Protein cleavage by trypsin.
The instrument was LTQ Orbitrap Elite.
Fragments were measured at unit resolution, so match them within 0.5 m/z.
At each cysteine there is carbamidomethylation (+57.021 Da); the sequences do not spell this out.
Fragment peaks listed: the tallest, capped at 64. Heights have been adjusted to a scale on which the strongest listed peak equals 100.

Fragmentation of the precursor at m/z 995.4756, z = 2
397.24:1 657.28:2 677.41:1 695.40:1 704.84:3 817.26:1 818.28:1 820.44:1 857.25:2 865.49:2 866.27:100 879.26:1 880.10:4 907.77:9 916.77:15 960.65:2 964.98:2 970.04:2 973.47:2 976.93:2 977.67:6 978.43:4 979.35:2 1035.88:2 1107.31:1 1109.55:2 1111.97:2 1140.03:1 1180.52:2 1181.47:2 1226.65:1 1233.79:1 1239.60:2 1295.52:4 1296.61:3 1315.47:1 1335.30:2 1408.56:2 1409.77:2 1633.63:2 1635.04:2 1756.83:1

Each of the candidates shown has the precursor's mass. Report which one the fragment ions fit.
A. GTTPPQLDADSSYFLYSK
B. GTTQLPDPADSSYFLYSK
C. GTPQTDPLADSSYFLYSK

The answer is A, GTTPPQLDADSSYFLYSK. Matching the b and y ions to the spectrum gives 15 for A, 9 for B and 9 for C.

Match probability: 99%
Fragment annotation: 866.27 y15^2+; 916.77 y16^2+; 907.77 y16-H2O^2+ or y7; 1295.52 y11; 704.84 y12^2+; 1296.61 y11 13C; 1180.52 y10; 1109.55 y9; 1408.56 y12; 1181.47 y10 13C; 820.44 y6; 1756.83 b16